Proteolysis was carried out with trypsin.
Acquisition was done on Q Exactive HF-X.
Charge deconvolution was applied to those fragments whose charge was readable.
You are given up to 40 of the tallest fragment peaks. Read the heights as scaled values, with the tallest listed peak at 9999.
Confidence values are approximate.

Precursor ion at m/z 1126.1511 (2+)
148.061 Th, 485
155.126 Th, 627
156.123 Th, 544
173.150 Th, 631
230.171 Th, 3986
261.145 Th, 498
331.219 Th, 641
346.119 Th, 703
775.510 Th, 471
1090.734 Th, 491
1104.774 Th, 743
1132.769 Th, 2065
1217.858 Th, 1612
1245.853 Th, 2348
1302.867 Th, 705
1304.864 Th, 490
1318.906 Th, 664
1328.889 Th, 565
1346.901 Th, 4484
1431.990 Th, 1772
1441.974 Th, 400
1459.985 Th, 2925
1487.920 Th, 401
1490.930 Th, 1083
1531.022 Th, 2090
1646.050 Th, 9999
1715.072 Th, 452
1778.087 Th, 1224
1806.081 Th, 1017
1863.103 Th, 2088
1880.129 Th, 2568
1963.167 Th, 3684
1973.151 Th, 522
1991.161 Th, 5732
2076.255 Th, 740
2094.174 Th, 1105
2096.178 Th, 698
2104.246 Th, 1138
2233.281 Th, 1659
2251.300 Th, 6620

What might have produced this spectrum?
(tmt)-TSK(tmt)K(tmt)ITIADC(cam)GQLE
Match confidence: secure
Not ruled out: nothing close

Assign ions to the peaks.
148.06  y1+
261.15  y2+
331.22  b1+
775.51  b3+
1132.77  b4+
1245.85  b5+
1346.90  b6+
1459.99  b7+
1531.02  b8+
1646.05  b9+
1806.08  b10+
1863.10  b11+
1991.16  b12+
2104.25  b13+
1328.89  b6-H2O+
1441.97  b7-H2O+
1973.15  b12-H2O+
1104.77  a4+
1217.86  a5+
1318.91  a6+
1431.99  a7+
1778.09  a10+
1963.17  a12+
2076.26  a13+
2251.30  prec+
346.12  int. C(cam)GQ
230.17  intact tag